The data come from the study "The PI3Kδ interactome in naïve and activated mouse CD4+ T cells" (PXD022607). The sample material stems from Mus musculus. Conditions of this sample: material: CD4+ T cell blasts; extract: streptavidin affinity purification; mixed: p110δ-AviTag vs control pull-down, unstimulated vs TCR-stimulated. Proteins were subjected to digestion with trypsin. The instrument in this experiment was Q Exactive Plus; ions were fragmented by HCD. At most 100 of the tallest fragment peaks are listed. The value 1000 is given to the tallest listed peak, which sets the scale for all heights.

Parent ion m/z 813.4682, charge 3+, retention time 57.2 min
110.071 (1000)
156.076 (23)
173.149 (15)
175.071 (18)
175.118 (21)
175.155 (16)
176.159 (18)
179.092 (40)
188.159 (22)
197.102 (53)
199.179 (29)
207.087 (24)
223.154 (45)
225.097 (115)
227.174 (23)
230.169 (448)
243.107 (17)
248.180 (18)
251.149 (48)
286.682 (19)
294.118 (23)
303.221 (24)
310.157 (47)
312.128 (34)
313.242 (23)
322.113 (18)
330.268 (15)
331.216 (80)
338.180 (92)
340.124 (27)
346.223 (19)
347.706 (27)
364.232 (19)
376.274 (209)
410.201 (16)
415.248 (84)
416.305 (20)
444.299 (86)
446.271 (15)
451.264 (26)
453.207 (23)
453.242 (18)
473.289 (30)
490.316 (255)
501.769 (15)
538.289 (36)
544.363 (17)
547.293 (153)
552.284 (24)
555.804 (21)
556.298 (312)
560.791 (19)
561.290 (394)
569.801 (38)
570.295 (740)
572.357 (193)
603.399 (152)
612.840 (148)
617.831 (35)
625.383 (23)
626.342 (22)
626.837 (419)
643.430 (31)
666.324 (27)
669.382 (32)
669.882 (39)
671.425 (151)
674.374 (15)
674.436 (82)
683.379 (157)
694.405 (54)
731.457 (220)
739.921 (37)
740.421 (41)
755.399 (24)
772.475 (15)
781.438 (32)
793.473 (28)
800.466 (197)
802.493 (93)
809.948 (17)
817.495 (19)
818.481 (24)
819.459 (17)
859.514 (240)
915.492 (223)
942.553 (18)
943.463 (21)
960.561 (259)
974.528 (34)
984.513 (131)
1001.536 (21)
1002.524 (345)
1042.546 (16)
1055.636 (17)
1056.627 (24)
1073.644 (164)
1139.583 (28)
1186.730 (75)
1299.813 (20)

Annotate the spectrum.
110.071  immonium H
197.102  internal SH-CO
199.179  internal LI-CO
207.087  internal SH-H2O
223.154  internal HL-CO
225.097  internal SH
227.174  internal LI
230.169  whole tag
251.149  internal HL
303.221  a1
322.113  internal N[+0.9840]SH-H2O
331.216  b1
338.180  internal SHL
340.124  internal N[+0.9840]SH
364.232  internal HLI
376.274  y1
416.305  a2
444.299  b2
451.264  internal SHLI
453.207  internal N[+0.9840]SHL
473.289  y2-NH3
490.316  y2
544.363  a3
561.290  b8-H2O^2
570.295  b8^2
572.357  b3
603.399  y3
617.831  b9-H2O^2
626.837  b9^2
643.430  a4
671.425  b4
674.374  b10-H2O^2
674.436  y4
683.379  b10^2
731.457  y5
739.921  b11^2
740.421  b11^2 iso1
772.475  a5
781.438  b12-H2O^2
800.466  b5
802.493  y6
809.948  b13-H2O^2
859.514  y7
915.492  b6
942.553  y8-H2O
960.561  y8
974.528  a7
984.513  b7-H2O
1002.524  b7
1055.636  y9-H2O
1056.627  y9-NH3
1073.644  y9
1139.583  b8
1186.730  y10
1299.813  y11

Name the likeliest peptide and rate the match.
[+229.1629]-TIQVEN[+0.9840]SHLILTGAGALNK[+229.1629], 0.99

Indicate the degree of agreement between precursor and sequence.
Taking 813.4721 as the calculated m/z, the error equals -4.9 ppm.

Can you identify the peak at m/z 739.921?
m/z: 739.921 | Ion: b11^2 | Description: the first 11 residues (TIQVENSHLIL), charge 2+

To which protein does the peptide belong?
Acetyl-CoA carboxylase 1 (Acaca, Q5SWU9), residues 1837 to 1855.